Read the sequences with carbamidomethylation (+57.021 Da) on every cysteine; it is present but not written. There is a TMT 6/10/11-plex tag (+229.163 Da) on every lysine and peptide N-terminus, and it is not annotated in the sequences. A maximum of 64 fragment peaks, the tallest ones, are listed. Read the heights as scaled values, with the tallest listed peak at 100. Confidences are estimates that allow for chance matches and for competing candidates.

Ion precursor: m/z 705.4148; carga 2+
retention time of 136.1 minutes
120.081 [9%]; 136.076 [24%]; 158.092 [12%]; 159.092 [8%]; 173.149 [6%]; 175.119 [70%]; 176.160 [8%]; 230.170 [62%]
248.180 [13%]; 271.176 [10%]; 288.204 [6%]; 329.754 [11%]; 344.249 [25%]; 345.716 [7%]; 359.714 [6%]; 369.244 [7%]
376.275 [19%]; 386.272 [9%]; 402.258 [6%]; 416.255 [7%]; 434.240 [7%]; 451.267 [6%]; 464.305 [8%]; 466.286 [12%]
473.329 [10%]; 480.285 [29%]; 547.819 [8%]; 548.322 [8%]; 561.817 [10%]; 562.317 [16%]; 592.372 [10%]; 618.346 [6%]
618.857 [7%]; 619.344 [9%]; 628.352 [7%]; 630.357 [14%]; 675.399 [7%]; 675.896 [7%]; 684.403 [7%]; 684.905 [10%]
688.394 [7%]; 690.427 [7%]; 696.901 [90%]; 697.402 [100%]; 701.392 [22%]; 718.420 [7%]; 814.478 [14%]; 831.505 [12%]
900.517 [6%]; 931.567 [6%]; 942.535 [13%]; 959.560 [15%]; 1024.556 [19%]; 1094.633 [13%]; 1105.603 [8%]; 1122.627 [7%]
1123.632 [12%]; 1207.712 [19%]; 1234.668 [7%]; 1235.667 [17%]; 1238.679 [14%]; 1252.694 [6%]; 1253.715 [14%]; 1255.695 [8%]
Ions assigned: imm(F) at 120.081, imm(Y) at 136.076, y1-NH3 at 158.092, y1 at 175.119, tag ion at 230.170, y2-NH3 at 271.176, y2 at 288.204, b4^2 at 359.714, b1 at 386.272, b5^2 at 416.255, y3-NH3 at 434.240, y3 at 451.267, b6^2 at 480.285, b7^2 at 561.817, b3-NH3 at 630.357, a4 at 690.427, precursor-NH3^2 at 696.901, precursor-NH3^2 isotope at 697.402, b4-NH3 at 701.392, b4 at 718.420, b5-NH3 at 814.478, b5 at 831.505, a6 at 931.567, b6-NH3 at 942.535, b6 at 959.560, y8 at 1024.556, a7 at 1094.633, b7-NH3 at 1105.603, b7 at 1122.627
Putative peptide: RFNALQYLR 99%
Matched intensity: 64% | Bond coverage: 6 of 8 | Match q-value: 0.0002 | Source protein: Lumican (LUM, P51884) | Taxon: Homo sapiens

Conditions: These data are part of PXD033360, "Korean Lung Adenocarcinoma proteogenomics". This sample is of Homo sapiens origin. Proteins were digested with trypsin. Fragmentation by HCD; spectra measured on Q Exactive.